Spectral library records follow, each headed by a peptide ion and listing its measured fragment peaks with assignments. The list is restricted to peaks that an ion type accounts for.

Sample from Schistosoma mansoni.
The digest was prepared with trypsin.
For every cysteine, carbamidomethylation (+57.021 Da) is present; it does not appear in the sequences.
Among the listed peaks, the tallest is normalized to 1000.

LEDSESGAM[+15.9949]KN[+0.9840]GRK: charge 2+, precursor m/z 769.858
1) (360.24, 1000) (y3)
2) (965.48, 752) (y9)
3) (475.26, 690) (y4)
4) (901.48, 581) (y9-CH4SO)
5) (215.14, 509) (a2)
6) (737.86, 344) (p-CH4SO^2)
7) (243.13, 321) (b2)
8) (603.36, 243) (y5)
9) (1232.59, 192) (y12-CH4SO)
10) (814.45, 176) (y8-CH4SO)
11) (358.16, 176) (b3)
12) (1296.58, 165) (y12)
13) (332.11, 93) (int(EDS))
14) (821.43, 88) (y7)
15) (761.35, 84) (p-NH3^2)
16) (314.10, 76) (int(EDS-H2O))
17) (427.18, 75) (b4-H2O)
18) (445.19, 63) (b4)
19) (129.10, 52) (y1-H2O)
20) (203.07, 49) (int(DS))
Assignment confidence: near certain, 99%

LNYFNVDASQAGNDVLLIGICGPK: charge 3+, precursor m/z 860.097
1) (631.32, 1000) (y6)
2) (970.57, 854) (y9)
3) (744.41, 754) (y7)
4) (857.49, 671) (y8)
5) (461.22, 341) (y4)
6) (228.13, 326) (b2)
7) (301.19, 298) (y3)
8) (216.10, 231) (int(SQ))
9) (751.38, 188) (b6)
10) (391.20, 187) (b3)
11) (574.30, 156) (y5)
12) (1069.65, 92) (y10)
13) (358.14, 78) (int(AGND))
14) (329.15, 68) (int(NVD))
15) (425.18, 59) (int(NYF))
16) (244.17, 49) (y2)
17) (287.10, 43) (int(GND))
18) (211.11, 36) (b2-NH3)
Assignment confidence: very likely, 90%

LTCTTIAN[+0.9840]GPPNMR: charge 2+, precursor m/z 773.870
1) (671.33, 1000) (y6)
2) (857.39, 605) (y8)
3) (786.36, 299) (y7)
4) (175.12, 146) (y1)
5) (1071.52, 143) (y10)
6) (970.48, 133) (y9)
7) (614.31, 87) (y5)
8) (133.04, 80) (immonium C(cam))
9) (1172.58, 77) (y11)
10) (187.14, 73) (a2)
11) (262.09, 55) (int(TC))
12) (215.14, 43) (b2)
13) (357.16, 42) (b3-H2O)
14) (597.28, 40) (y5-NH3)
Assignment confidence: near certain, 99%